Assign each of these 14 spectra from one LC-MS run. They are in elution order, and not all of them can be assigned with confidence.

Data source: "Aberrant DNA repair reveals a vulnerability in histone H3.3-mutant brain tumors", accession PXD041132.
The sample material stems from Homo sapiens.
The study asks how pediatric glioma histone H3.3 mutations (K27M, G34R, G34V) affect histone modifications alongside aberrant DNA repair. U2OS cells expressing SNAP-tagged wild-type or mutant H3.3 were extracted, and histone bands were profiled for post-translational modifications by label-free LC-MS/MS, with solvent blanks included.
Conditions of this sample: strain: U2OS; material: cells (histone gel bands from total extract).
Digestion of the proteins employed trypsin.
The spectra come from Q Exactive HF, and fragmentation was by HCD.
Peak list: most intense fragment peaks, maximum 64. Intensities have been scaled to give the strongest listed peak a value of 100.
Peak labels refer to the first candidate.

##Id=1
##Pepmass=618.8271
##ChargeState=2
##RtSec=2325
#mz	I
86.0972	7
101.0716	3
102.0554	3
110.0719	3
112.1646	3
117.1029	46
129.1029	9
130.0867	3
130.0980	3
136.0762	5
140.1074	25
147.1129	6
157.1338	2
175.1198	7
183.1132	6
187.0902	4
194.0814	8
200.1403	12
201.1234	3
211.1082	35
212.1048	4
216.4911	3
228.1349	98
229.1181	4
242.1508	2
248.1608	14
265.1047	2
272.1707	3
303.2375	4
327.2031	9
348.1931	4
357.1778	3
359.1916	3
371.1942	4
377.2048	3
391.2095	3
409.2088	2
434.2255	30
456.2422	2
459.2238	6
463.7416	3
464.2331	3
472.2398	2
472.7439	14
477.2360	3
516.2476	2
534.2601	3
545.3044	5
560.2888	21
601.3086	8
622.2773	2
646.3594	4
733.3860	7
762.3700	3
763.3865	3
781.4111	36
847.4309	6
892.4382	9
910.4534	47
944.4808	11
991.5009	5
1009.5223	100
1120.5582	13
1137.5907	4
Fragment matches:
147.1129	y1
248.1608	y2
377.2048	y3
434.2255	y4
781.4111	y6
391.2095	y6(2+)
910.4534	y7
1009.5223	y8
1137.5907	y9
228.1349	b2
327.2031	b3
456.2422	b4
129.1029	y1-18
130.0867	y1-17
359.1916	y3-18
892.4382	y7-18
1120.5582	y9-17
560.2888	y9-18(2+)
211.1082	b2-17
200.1403	a2
201.1234	internal VE-28
229.1181	internal VE
242.1508	internal K[Propionyl]G
348.1931	internal YK[Propionyl]
357.1778	internal QVE
371.1942	internal K[Propionyl]GE
459.2238	internal EYK[Propionyl]-18
472.2398	internal K[Propionyl]GET
477.2360	internal EYK[Propionyl]
534.2601	internal EYK[Propionyl]G
101.0716	imm(Q)
102.0554	imm(E)
136.0762	imm(Y)
Leading candidate: VQVEYK[Propionyl]GETK, probability 90%
Modified residues: propionylation on K6
Calculated monoisotopic mass: 1235.6398 Da
Precursor mass error: -0.1 ppm

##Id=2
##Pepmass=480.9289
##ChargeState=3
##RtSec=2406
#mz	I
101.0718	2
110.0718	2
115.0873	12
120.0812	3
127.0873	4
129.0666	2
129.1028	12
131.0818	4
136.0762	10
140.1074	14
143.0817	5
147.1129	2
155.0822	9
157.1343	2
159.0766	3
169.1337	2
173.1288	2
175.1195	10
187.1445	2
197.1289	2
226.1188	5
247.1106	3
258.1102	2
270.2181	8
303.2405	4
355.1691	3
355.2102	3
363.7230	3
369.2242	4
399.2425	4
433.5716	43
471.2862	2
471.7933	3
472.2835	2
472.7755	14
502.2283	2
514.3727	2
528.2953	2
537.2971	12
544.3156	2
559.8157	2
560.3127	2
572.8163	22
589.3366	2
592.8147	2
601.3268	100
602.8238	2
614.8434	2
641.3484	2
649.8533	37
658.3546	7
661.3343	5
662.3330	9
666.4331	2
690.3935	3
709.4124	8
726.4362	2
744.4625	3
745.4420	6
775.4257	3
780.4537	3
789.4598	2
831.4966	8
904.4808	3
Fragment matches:
175.1195	y1
726.4362	y5
363.7230	y5(2+)
399.2425	y6(2+)
472.7755	y7(2+)
537.2971	y8(2+)
572.8163	y9(2+)
601.3268	y10(2+)
649.8533	y11(2+)
433.5716	y11(3+)
143.0817	b2
709.4124	y5-17
355.2102	y5-17(2+)
780.4537	y6-17
528.2953	y8-18(2+)
592.8147	y10-17(2+)
115.0873	a2
101.0718	internal GA-28
127.0873	internal PG-28
129.0666	internal GA
155.0822	internal PG
226.1188	internal APG
258.1102	internal GAE
502.2283	internal PGAEF
120.0812	imm(F)
Leading candidate: AAPGAEFAPNK[Propionyl]RR, probability 85%
Modified residues: propionylation on K11
Calculated monoisotopic mass: 1439.7633 Da
Precursor mass error: +1.1 ppm

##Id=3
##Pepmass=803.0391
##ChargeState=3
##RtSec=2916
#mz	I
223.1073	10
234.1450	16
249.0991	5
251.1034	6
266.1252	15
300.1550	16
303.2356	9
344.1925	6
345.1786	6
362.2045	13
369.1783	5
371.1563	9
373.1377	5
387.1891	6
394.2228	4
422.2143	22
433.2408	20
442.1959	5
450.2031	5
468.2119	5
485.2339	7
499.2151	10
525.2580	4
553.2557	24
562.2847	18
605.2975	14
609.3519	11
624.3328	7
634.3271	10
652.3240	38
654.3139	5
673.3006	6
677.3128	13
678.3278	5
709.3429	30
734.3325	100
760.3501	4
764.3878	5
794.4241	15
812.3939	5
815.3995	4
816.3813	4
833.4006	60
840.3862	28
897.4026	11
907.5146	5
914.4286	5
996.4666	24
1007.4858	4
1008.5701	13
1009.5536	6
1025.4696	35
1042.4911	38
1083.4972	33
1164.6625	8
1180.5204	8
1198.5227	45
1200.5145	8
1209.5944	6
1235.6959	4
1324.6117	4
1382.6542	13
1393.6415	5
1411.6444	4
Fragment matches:
234.1450	y2
362.2045	y3
433.2408	y4
562.2847	y5
677.3128	y6
734.3325	y7
833.4006	y8
996.4666	y9
1083.4972	y10
1198.5227	y11
1382.6542	y12
266.1252	b2
422.2143	b4
553.2557	b5
652.3240	b6
709.3429	b7
840.3862	b8
897.4026	b9
1025.4696	b10
1209.5944	b11
605.2975	b11(2+)
1324.6117	b12
1411.6444	b13
344.1925	y3-18
345.1786	y3-17
815.3995	y8-18
816.3813	y8-17
1180.5204	y11-18
249.0991	b2-17
1393.6415	b13-18
394.2228	a4
525.2580	a5
624.3328	a6
812.3939	a8
223.1073	internal SY-28
251.1034	internal SY
300.1550	internal K[Propionyl]D
369.1783	internal K[Propionyl]DS-18
373.1377	internal GDEA
387.1891	internal K[Propionyl]DS
485.2339	internal GQK[Propionyl]D
Leading candidate: HQGVMVGMGQK[Propionyl]DSYVGDEAQSK, probability 90%
Modified residues: propionylation on K11
Calculated monoisotopic mass: 2406.0944 Da
Precursor mass error: +0.4 ppm

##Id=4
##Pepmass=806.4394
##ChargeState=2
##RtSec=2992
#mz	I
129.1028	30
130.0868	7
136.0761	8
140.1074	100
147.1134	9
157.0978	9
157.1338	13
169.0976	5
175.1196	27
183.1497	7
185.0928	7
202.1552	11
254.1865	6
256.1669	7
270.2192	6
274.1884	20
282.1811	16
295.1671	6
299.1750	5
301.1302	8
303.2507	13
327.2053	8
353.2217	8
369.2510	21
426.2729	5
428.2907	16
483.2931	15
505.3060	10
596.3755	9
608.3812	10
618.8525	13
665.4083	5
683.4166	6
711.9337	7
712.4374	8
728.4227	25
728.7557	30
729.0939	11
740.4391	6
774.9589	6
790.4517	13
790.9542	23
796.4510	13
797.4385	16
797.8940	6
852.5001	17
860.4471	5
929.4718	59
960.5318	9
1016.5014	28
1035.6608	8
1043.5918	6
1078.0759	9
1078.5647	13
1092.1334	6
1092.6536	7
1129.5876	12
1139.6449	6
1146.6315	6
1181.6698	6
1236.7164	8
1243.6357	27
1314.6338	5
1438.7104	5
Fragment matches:
175.1196	y1
274.1884	y2
929.4718	y9
1016.5014	y10
1129.5876	y11
1243.6357	y12
369.2510	b2
483.2931	b3
596.3755	b4
683.4166	b5
157.1338	a1
797.4385	p-18(2+)
Leading candidate: K[Propionyl]K[Propionyl]NLSPGAVESDVR, probability 40%

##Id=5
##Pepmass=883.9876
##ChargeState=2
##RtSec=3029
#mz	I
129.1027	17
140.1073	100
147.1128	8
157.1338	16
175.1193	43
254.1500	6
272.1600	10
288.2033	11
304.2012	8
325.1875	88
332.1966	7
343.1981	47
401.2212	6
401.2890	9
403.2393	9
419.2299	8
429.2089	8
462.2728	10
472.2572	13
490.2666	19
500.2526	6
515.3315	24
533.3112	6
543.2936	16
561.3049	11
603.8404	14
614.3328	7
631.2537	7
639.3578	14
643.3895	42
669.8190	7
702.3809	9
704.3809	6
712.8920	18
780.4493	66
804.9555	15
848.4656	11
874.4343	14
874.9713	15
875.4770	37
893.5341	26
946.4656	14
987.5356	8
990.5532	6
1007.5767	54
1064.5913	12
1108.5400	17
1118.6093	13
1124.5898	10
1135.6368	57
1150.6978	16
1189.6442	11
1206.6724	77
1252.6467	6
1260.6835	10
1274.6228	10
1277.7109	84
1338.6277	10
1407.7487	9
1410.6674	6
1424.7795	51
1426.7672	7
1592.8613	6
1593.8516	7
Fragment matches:
175.1193	y1
288.2033	y2
401.2890	y3
515.3315	y4
643.3895	y5
780.4493	y6
893.5341	y7
1007.5767	y8
1135.6368	y9
1206.6724	y10
603.8404	y10(2+)
1277.7109	y11
639.3578	y11(2+)
1424.7795	y12
712.8920	y12(2+)
804.9555	y13(2+)
848.4656	y14(2+)
343.1981	b3
490.2666	b4
561.3049	b5
987.5356	b9
1124.5898	b10
1252.6467	b11
1592.8613	b14
990.5532	y8-17
1118.6093	y9-17
1189.6442	y10-17
1260.6835	y11-17
1407.7487	y12-17
704.3809	y12-17(2+)
325.1875	b3-18
472.2572	b4-18
543.2936	b5-18
614.3328	b6-18
429.2089	b8-17(2+)
462.2728	a4
533.3112	a5
875.4770	p-17(2+)
254.1500	internal SK[Propionyl]-18
272.1600	internal SK[Propionyl]
304.2012	internal K[Propionyl]F-28
332.1966	internal K[Propionyl]F
401.2212	internal SK[Propionyl]F-18
419.2299	internal SK[Propionyl]F
1593.8516	b14 M+1
Leading candidate: ASK[Propionyl]FAAQNLHQNLIR, probability 90%
Modified residues: propionylation on K3
Calculated monoisotopic mass: 1765.9588 Da
Precursor mass error: +1.1 ppm

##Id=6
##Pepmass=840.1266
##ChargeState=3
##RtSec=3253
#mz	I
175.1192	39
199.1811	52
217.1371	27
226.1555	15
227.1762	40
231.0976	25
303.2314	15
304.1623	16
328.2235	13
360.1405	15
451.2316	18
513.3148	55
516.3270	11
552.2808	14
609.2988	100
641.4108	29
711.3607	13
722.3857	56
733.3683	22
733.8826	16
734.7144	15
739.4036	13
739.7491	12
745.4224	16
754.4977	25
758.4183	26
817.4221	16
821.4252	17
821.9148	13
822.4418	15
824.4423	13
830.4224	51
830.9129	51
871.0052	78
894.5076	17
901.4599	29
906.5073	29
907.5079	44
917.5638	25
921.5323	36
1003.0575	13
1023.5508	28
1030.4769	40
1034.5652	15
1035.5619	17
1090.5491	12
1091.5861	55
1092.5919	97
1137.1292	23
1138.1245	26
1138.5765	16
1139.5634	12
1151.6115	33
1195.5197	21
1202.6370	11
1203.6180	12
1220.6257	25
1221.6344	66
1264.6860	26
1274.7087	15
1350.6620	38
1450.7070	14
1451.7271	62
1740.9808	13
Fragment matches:
175.1192	y1
513.3148	y4
641.4108	y5
754.4977	y6
917.5638	y7
1274.7087	y10
1740.9808	y14
871.0052	y14(2+)
921.5323	y15(2+)
1003.0575	y16(2+)
739.4036	y18(3+)
1137.1292	y19(2+)
758.4183	y19(3+)
1202.6370	y20(2+)
217.1371	a2
Leading candidate: IMGPNYTPGK[Propionyl]KEDLYLKPIQR picked at isotope +1, probability 50% / IMGPNYTPGKK[Propionyl]EDLYLKPIQR picked at isotope +1, probability 25%
Positional isomers that this scan does not fully resolve.

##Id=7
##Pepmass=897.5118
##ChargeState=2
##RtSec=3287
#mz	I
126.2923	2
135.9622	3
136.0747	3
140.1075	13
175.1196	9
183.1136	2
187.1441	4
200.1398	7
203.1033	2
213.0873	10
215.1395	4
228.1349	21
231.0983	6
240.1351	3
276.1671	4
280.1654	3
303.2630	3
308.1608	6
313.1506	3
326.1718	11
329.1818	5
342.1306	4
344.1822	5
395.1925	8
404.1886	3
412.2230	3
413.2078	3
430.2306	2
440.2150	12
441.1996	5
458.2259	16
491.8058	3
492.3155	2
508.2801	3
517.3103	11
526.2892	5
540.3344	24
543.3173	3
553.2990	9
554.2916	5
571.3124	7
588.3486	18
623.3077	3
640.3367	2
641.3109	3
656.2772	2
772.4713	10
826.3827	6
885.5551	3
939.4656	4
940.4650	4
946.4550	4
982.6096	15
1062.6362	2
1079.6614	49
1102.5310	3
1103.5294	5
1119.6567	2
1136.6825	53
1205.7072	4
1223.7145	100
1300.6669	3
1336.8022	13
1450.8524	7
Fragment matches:
175.1196	y1
276.1671	y2
517.3103	y4
588.3486	y5
772.4713	y6
885.5551	y7
982.6096	y8
491.8058	y8(2+)
1079.6614	y9
540.3344	y9(2+)
1136.6825	y10
1223.7145	y11
1336.8022	y12
1450.8524	y13
231.0983	b2
344.1822	b3
458.2259	b4
571.3124	b5
1062.6362	y9-17
1119.6567	y10-17
1205.7072	y11-18
213.0873	b2-18
326.1718	b3-18
440.2150	b4-18
441.1996	b4-17
553.2990	b5-18
640.3367	b6-18
641.3109	b6-17
203.1033	a2
430.2306	a4
543.3173	a5
187.1441	internal TL-28
200.1398	internal LN-28
215.1395	internal TL
228.1349	internal LN
329.1818	internal TLN
Leading candidate: ETLNISGPPLK[Propionyl]AGK[Propionyl]TR, probability 90%
Modified residues: propionylation on K11 and propionylation on K14
Calculated monoisotopic mass: 1793.0047 Da
Precursor mass error: +2.4 ppm

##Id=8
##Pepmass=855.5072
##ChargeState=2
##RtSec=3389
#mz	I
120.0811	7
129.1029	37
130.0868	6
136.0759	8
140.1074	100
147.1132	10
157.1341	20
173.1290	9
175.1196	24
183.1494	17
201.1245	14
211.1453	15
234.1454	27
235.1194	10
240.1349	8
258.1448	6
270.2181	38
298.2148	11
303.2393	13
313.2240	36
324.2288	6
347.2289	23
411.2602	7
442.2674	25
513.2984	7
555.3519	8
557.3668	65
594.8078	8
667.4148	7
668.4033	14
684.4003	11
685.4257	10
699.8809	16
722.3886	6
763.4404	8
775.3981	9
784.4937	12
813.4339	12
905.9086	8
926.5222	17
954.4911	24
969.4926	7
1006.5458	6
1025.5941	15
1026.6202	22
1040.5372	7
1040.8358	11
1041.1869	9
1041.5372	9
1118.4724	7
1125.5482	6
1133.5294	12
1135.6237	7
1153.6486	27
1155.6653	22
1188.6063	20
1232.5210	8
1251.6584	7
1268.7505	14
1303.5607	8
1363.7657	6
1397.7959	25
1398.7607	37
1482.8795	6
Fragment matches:
147.1132	y1
234.1454	y2
347.2289	y3
557.3668	y5
685.4257	y6
784.4937	y7
1026.6202	y9
1155.6653	y10
1268.7505	y11
1397.7959	y12
763.4404	y13(2+)
313.2240	b2
442.2674	b3
555.3519	b4
684.4003	b5
813.4339	b6
926.5222	b7
1025.5941	b8
513.2984	b8(2+)
1153.6486	b9
129.1029	y1-18
130.0868	y1-17
667.4148	y6-18
668.4033	y6-17
157.1341	a1
173.1290	internal IS-28
183.1494	internal PI-28
201.1245	internal IS
211.1453	internal PI
240.1349	internal KE-18
258.1448	internal KE
324.2288	internal PII
411.2602	internal PIIS
Leading candidate: K[Propionyl]KELEEIVQPIISK, probability 65% / KK[Propionyl]ELEEIVQPIISK, probability 25%
Positional isomers that this scan does not fully resolve.

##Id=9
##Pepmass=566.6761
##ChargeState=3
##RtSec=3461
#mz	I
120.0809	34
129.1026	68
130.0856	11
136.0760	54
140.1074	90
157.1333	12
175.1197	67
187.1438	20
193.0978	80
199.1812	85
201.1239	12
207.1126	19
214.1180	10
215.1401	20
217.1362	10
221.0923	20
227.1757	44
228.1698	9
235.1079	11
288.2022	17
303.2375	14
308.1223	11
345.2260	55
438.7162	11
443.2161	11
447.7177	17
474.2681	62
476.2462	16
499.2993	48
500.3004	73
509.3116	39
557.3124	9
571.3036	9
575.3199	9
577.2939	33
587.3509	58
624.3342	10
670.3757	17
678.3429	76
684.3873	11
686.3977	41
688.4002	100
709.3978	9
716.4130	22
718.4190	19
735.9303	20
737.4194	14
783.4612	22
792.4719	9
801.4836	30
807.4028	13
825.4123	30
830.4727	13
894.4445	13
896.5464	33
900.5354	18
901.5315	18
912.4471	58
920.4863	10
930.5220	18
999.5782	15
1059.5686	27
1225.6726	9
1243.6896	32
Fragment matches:
175.1197	y1
288.2022	y2
345.2260	y3
474.2681	y4
587.3509	y5
688.4002	y6
801.4836	y7
930.5220	y8
1059.5686	y9
1243.6896	y10
686.3977	y11(2+)
735.9303	y12(2+)
792.4719	y13(2+)
227.1757	b2
896.5464	b7
1225.6726	y10-18
199.1812	a2
443.2161	internal K[Propionyl]EE
Leading candidate: ILVKK[Propionyl]EELTLEGIR picked at isotope +1, probability 75% / ILVK[Propionyl]KEELTLEGIR picked at isotope +1, probability 15%
Positional isomers that this scan does not fully resolve.

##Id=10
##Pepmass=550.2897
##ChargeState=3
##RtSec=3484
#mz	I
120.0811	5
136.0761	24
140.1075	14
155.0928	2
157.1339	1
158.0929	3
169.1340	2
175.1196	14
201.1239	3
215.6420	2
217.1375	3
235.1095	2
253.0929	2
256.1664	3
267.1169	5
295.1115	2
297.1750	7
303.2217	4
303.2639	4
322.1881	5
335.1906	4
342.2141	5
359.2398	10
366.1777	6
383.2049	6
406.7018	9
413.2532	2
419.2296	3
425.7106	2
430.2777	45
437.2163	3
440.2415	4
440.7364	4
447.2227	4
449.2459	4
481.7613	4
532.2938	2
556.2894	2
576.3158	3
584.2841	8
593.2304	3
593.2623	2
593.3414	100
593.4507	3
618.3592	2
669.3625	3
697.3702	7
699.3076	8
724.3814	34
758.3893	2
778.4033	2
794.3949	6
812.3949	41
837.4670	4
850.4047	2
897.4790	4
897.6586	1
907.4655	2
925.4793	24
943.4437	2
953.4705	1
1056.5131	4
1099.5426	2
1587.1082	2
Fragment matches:
175.1196	y1
359.2398	y2
430.2777	y3
215.6420	y3(2+)
593.3414	y4
297.1750	y4(2+)
724.3814	y5
837.4670	y6
366.1777	b3
697.3702	b5
812.3949	b6
406.7018	b6(2+)
925.4793	b7
1056.5131	b8
158.0929	y1-17
342.2141	y2-17
413.2532	y3-17
576.3158	y4-17
532.2938	b4-18
794.3949	b6-18
907.4655	b7-18
201.1239	a2
897.4790	a7
235.1095	internal YA
253.0929	internal DH
256.1664	internal AK[Propionyl]
267.1169	internal MY-28
295.1115	internal MY
322.1881	internal HK[Propionyl]
419.2296	internal YAK[Propionyl]
437.2163	internal DHK[Propionyl]
447.2227	internal K[Propionyl]FD
584.2841	internal DHK[Propionyl]F
120.0811	imm(F)
136.0761	imm(Y)
Leading candidate: LDHK[Propionyl]FDLMYAK[Propionyl]R, probability 90%
Modified residues: propionylation on K4 and propionylation on K11
Calculated monoisotopic mass: 1647.8443 Da
Precursor mass error: +1.8 ppm

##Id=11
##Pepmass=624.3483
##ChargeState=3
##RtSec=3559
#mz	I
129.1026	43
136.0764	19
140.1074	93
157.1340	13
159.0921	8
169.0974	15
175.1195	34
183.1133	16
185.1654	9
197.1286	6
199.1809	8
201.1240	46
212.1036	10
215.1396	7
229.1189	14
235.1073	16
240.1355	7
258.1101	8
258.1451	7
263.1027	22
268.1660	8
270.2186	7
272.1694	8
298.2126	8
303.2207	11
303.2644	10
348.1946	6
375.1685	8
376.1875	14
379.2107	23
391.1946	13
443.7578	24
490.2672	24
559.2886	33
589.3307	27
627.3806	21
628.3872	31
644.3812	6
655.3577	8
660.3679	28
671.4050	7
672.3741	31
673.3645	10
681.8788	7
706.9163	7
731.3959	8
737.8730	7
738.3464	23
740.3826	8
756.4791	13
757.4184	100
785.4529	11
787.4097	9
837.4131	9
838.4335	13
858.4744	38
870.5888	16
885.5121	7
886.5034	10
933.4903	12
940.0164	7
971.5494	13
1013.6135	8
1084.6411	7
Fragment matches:
175.1195	y1
391.1946	y3
490.2672	y4
589.3307	y5
660.3679	y6
757.4184	y7
379.2107	y7(2+)
858.4744	y8
971.5494	y9
1084.6411	y10
229.1189	b2
787.4097	b6
740.3826	y7-17
201.1240	a2
268.1660	internal PAV
375.1685	internal PNY
559.2886	internal PNYK[Propionyl]
672.3741	internal PNYK[Propionyl]L
785.4529	internal PNYK[Propionyl]LI
136.0764	imm(Y)
Leading candidate: EVPNYK[Propionyl]LITPAVVSER, probability 90%
Modified residues: propionylation on K6
Calculated monoisotopic mass: 1870.0200 Da
Precursor mass error: +1.6 ppm

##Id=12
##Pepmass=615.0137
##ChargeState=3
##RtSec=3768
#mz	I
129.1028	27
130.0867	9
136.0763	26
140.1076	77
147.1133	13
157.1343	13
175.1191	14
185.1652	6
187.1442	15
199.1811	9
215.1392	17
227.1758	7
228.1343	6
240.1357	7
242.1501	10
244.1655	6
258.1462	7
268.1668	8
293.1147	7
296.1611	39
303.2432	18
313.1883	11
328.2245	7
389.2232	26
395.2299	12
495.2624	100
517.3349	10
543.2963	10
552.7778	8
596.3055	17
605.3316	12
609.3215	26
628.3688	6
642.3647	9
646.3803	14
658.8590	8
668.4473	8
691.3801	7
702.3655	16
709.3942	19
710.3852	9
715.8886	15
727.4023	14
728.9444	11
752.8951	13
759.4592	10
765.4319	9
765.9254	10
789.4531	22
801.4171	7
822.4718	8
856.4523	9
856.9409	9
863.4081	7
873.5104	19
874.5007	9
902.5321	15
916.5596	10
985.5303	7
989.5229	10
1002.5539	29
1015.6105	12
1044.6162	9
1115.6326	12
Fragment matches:
147.1133	y1
517.3349	y4
646.3803	y5
759.4592	y6
873.5104	y7
1002.5539	y8
1115.6326	y9
715.8886	y12(2+)
765.4319	y13(2+)
313.1883	b2
727.4023	b6
129.1028	y1-18
130.0867	y1-17
258.1462	y2-18
628.3688	y5-18
985.5303	y8-17
296.1611	b2-17
395.2299	b3-17
596.3055	b5-18
709.3942	b6-18
710.3852	b6-17
822.4718	b7-18
Leading candidate: QK[Propionyl]VDSLLENLEKIEK picked at isotope +1, probability 90%
Modified residues: propionylation on K2
Calculated monoisotopic mass: 1841.0146 Da

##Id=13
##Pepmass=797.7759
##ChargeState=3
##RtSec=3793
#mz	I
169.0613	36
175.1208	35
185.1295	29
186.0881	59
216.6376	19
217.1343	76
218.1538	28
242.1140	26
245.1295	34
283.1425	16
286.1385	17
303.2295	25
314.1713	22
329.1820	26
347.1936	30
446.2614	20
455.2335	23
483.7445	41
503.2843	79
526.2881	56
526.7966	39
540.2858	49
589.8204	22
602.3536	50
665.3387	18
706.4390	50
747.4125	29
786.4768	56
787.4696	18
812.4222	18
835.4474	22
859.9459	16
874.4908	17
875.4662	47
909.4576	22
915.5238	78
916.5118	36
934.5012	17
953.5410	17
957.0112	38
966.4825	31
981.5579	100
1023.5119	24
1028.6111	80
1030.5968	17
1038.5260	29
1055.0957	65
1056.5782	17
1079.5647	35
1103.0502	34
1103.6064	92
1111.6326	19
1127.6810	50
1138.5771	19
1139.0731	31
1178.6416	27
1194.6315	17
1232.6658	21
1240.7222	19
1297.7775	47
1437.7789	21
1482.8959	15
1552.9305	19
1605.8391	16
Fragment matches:
218.1538	y2
347.1936	y3
446.2614	y4
503.2843	y5
602.3536	y6
786.4768	y7
915.5238	y8
1028.6111	y9
1127.6810	y10
1297.7775	y12
1552.9305	y14
981.5579	y19(2+)
1055.0957	y20(2+)
1103.6064	y21(2+)
186.0881	b2
283.1425	b3
1605.8391	b16
329.1820	y3-18
169.0613	b2-17
217.1343	internal PF-28
245.1295	internal PF
286.1385	internal GVE
314.1713	internal EK[Propionyl]
Leading candidate: ANPFGGASHAK[Propionyl]GIVLEK[Propionyl]VGVEAK, probability 90%
Modified residues: propionylation on K11 and propionylation on K17
Calculated monoisotopic mass: 2390.2958 Da
Precursor mass error: +4.2 ppm

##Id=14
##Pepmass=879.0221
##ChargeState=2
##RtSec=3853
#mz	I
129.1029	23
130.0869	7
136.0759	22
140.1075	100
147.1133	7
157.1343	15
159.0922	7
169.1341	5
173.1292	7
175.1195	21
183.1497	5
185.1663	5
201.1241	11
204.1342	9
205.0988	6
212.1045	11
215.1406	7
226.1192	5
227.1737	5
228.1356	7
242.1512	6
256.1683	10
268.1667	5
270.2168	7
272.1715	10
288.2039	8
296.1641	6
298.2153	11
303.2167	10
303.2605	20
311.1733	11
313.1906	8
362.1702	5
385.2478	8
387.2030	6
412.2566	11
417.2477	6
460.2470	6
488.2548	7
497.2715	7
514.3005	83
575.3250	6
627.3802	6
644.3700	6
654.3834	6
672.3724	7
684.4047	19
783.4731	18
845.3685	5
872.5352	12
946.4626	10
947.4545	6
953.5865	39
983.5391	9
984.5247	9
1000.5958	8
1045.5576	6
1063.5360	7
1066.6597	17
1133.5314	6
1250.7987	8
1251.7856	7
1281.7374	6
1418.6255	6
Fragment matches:
147.1133	y1
204.1342	y2
417.2477	y4
514.3005	y5
627.3802	y6
684.4047	y7
783.4731	y8
953.5865	y10
1066.6597	y11
1250.7987	y12
205.0988	b2
129.1029	y1-18
130.0869	y1-17
497.2715	y5-17
488.2548	b5-18
672.3724	b6-18
268.1667	internal GLP
311.1733	internal PNV
385.2478	internal SLK[Propionyl]
Leading candidate: FGTSLK[Propionyl]IGIVGLPNVGK picked at isotope +1, probability 90%
Modified residues: propionylation on K6
Calculated monoisotopic mass: 1755.0295 Da